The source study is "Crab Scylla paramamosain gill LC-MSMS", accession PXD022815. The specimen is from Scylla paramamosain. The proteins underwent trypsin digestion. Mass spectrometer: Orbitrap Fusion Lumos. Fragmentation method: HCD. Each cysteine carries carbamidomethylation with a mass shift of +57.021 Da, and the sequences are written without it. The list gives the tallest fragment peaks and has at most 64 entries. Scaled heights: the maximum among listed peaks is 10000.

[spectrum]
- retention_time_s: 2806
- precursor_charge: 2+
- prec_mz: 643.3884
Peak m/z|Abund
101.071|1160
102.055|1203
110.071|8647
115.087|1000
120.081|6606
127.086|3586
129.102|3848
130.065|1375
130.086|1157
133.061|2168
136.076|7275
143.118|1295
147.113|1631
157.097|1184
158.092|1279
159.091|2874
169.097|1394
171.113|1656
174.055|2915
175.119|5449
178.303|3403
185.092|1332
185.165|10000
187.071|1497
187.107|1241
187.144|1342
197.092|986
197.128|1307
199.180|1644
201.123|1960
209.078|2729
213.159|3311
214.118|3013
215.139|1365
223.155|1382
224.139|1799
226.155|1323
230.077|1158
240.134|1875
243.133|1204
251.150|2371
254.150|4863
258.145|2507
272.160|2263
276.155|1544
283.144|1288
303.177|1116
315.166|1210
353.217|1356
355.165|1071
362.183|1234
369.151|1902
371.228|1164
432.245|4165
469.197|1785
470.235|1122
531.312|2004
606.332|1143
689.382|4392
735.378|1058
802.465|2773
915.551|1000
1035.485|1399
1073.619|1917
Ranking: {"VIGTLLGTVGVEK": 0.99}
Molecular formula: C58H104N14O18; Calculated mass: 1284.7653 Da; Explained intensity: 35%; From protein: MPN domain-containing protein (O3P69_002907, A0AAW0UPV8); Residues: 31-43; Protein's organism: Scylla paramamosain; Order not shown by the fragments: V1-I2, G3-T4, G7-T8, G10-V11
Ion assignments: 102.055 imm(E), 129.102 y1-H2O, 130.086 y1-NH3, 147.113 y1, 185.165 a2, 213.159 b2, 254.150 int. IGT-H2O, 258.145 y2-H2O, 272.160 int. IGT, 276.155 y2, 315.166 int. GTVG, 353.217 b4-H2O, 371.228 b4, 432.245 y4, 531.312 y5, 689.382 y7, 802.465 y8, 915.551 y9, 1073.619 y11